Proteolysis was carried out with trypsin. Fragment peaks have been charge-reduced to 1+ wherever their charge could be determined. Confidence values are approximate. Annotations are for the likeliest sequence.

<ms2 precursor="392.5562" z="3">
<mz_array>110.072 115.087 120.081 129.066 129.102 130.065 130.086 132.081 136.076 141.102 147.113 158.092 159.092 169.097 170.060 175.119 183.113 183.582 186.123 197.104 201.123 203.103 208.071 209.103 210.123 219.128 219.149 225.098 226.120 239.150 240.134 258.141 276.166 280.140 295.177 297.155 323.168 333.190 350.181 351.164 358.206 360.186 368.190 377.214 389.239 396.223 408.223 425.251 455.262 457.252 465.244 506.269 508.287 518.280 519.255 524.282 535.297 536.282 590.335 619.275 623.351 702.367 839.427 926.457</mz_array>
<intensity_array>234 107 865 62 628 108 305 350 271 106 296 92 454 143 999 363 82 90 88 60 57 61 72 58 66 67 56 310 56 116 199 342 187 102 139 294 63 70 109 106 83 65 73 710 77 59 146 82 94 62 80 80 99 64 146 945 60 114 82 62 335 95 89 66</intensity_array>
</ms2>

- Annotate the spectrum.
  175.119  y1 +R
276.166  y2 +T
377.214  y3 +T
524.282  y4 +F
623.351  y5 +V
425.251  b4
158.092  y1-NH3
360.186  y3-NH3
506.269  y4-H2O
239.150  b2-H2O
240.134  b2-NH3
120.081  b2-H2O++
169.097  b3-NH3++
408.223  b4-NH3
535.297  b5-H2O
536.282  b5-NH3
297.155  PAQ internal
396.223  PAQV internal

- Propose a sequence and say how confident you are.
  #1 QKPAQVFTTR: 99%

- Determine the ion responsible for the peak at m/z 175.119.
  m/z 175.119 is assigned as y1, that is, the last residue (R), charge 1+.

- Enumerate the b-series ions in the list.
  b4.

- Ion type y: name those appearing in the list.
  y1, y2, y3, y4 and y5.